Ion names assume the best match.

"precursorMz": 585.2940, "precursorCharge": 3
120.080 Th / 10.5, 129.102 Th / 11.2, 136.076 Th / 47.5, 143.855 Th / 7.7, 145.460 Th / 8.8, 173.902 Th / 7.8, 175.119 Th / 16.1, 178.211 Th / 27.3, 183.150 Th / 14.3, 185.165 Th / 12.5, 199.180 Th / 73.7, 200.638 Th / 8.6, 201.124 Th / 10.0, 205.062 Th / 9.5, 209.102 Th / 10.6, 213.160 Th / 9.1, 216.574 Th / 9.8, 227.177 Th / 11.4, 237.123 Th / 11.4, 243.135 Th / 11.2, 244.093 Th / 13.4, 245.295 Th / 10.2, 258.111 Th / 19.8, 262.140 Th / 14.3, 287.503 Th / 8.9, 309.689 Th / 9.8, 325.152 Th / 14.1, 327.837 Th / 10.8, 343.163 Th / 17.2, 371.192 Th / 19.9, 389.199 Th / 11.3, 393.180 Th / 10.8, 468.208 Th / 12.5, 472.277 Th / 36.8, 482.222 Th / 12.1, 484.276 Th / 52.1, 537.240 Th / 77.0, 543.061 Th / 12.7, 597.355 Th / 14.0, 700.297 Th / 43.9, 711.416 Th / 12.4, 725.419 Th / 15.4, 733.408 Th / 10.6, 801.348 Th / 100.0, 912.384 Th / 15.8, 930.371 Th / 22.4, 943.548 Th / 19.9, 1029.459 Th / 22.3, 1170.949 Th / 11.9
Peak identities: y1-H2O+ at 129.102; Y immonium at 136.076; a2+ at 199.180; b2+ at 227.177; internal EL at 243.135; internal QE at 258.111; y2+ at 262.140; internal IQE at 371.192; y3+ at 393.180; b4+ at 484.276; y5+ at 537.240; b5+ at 597.355; y6+ at 700.297; b6+ at 725.419; y7+ at 801.348; y8-H2O+ at 912.384; y8+ at 930.371; y9+ at 1029.459
Proposed peptides:
1. IIQELQVETYGSMDK 99%
Chemical formula: C76H124N18O27S
Theoretical neutral mass: 1752.8604 Da
Precursor mass error: -0.1 ppm
Bonds covered: 10 of 14
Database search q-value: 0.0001
Neutral mass: 1752.860 Da

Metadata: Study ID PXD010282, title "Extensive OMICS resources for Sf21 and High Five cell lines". Species listed for the study: Spodoptera frugiperda and Trichoplusia ni. Experimental condition: strain: High Five; material: cells; extract: tryptic peptides, high pH reversed-phase prefractionated; method: MaxQuant Andromeda peak list, HCD FTMS. Enzyme used for proteolysis: trypsin. Fragment peaks have been charge-reduced to 1+ wherever their charge could be determined.